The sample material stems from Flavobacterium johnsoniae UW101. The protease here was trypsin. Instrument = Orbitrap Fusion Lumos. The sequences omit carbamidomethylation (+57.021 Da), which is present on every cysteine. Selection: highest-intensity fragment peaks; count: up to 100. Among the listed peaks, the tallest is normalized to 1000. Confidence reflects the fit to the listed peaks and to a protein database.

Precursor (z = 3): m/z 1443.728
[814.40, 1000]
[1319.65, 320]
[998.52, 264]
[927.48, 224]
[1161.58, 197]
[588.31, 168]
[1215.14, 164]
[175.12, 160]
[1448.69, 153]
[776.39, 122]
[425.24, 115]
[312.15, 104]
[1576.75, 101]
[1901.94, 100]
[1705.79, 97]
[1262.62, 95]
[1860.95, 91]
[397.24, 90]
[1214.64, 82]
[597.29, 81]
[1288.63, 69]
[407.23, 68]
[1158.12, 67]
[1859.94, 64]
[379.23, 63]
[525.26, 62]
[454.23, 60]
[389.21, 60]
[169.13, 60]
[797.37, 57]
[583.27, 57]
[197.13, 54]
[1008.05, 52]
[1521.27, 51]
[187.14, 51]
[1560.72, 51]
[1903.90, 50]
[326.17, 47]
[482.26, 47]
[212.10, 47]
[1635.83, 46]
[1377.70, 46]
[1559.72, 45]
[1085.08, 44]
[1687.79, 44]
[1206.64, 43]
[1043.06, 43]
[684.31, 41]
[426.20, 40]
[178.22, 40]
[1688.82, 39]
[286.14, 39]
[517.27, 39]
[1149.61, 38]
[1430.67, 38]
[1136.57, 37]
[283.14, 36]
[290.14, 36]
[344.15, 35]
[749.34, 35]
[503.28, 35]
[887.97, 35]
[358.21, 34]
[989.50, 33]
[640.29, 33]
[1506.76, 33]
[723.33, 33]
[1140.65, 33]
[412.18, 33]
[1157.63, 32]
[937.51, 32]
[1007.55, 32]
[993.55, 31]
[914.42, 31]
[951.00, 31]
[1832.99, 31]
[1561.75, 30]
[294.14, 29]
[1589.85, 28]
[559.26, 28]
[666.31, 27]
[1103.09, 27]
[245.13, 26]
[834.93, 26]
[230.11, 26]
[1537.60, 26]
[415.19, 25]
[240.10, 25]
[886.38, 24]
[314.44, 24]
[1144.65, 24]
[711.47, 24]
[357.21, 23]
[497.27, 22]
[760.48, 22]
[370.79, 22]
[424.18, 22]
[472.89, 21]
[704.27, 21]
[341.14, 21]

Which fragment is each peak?
* 175.12 = y1 +R
* 290.14 = y2 +D
* 389.21 = y3 +V
* 517.27 = y4 +Q
* 588.31 = y5 +A
* 814.40 = y7 +PE
* 927.48 = y8 +L
* 998.52 = y9 +A
* 1161.58 = y10 +Y
* 1262.62 = y11 +T
* 1319.65 = y12 +G
* 1448.69 = y13 +E
* 1576.75 = y14 +Q
* 1705.79 = y15 +E
* 1521.27 = y27²⁺
* 312.15 = b3 +(pyro)-QVT
* 425.24 = b4 +I
* 482.26 = b5 +G
* 597.29 = b6 +D
* 684.31 = b7 +S
* 1288.63 = b12
* 951.00 = b17²⁺
* 1007.55 = b18²⁺ +L
* 1043.06 = b19²⁺ +A
* 1157.63 = b21²⁺ +TQ
* 1214.64 = b22²⁺ +N
* 797.37 = y7-NH3
* 1430.67 = y13-H2O
* 1559.72 = y14-NH3
* 1687.79 = y15-H2O
* 294.14 = b3-H2O
* 407.23 = b4-H2O
* 666.31 = b7-H2O
* 914.42 = b9-H2O
* 1085.08 = b20-NH3²⁺
* 397.24 = a4
* 169.13 = int PV-CO
* 197.13 = int PV
* 212.10 = int NP
* 230.11 = int TQ
* 245.13 = int PF
* 286.14 = int IGD
* 326.17 = int PVE
* 344.15 = int TQN
* 357.21 = int KLD
* 358.21 = int PFL
* 415.19 = int ATQN
* 426.20 = int PEAQ
* 454.23 = int PVEQ
* 525.26 = int PEAQV
* 583.27 = int PVEQE
* 640.29 = int PVEQEG
* 1008.05 = b18²⁺+i
* 1158.12 = b21²⁺+i
* 1215.14 = b22²⁺+i
* 1560.72 = y14-NH3+i

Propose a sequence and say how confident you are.
1. (pyro)-QVTIGDSTFKLDRPFLVLATQNPVEQEGTYALPEAQVDR: 0.99

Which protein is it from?
ATPase associated with various cellular activities, AAA_3 (Fjoh_0715, A5FM23), residues 143 to 181.

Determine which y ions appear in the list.
y1, y2, y3, y4, y5, y7, y8, y9, y10, y11, y12, y13, y14, y15 and y27.

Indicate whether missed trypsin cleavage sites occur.
Cleavage did not occur after K10; the total is 1.